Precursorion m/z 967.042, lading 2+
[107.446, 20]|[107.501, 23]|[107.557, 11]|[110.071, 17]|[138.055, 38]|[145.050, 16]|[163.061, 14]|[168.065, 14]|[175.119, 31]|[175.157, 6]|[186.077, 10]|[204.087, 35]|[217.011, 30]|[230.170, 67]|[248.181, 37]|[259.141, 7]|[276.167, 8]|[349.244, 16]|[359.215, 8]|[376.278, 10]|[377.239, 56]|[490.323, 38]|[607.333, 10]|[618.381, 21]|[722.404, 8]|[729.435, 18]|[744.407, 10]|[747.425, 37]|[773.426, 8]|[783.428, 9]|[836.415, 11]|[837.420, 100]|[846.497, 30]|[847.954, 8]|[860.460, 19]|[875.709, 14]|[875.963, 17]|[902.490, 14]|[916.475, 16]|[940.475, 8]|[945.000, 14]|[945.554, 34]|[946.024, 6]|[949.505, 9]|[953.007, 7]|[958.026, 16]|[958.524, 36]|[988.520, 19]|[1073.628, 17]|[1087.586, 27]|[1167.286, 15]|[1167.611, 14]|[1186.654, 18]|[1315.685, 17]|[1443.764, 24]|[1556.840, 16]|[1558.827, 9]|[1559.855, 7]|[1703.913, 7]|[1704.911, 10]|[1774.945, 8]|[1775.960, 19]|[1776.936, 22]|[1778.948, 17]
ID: [+229.1629]-FIQEVVQSQQAAVTR
Confidence in the match: confident
Mods: a TMT 6/10/11-plex tag on the N-terminus | Theoretical neutral mass: 1932.0632 Da | Share of listed intensity explained: 44% | Backbone bonds with an ion: 10 of 14 | Protein: Rho guanine nucleotide exchange factor 1 (Arhgef1, Q9Z1I6) | Protein positions: 136-150 | Species: Rattus norvegicus | Precursor neutral mass: 1932.069 Da | Stretches of unproven order: Q9-V13
Ions assigned:
| m/z | ion |
|---|---|
| 230.17 | cleaved tag |
| 377.24 | b1 |
| 490.32 | b2 |
| 747.43 | b4 |
| 958.52 | p-NH3(2+) |
| 945.55 | b6 |
| 175.12 | y1 |
| 846.50 | b5 |
| 1087.59 | y10 |
| 1443.76 | y13 |
| 618.38 | b3 |
| 988.52 | y9 |
| 860.46 | y8 |
| 1186.65 | y11 |
| 1073.63 | b7 |
| 958.03 | p-H2O(2+) |
| 1556.84 | y14 |
| 349.24 | a1 |
| 773.43 | y7 |
| 276.17 | y2 |
| 259.14 | y2-NH3 |

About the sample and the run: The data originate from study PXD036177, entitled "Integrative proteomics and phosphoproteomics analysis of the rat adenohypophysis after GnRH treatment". The sample originates from Rattus norvegicus. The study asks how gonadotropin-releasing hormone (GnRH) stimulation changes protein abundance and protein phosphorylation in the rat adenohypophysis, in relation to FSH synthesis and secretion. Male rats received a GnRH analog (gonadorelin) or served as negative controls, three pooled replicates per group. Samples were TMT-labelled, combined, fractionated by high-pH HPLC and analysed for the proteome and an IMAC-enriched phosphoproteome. Sample details: material: adenohypophysis; multiplexed conditions: negative control and GnRH (gonadorelin) treated. Proteins were cut into peptides with trypsin. Acquisition details: instrument Q Exactive HF, fragmentation HCD.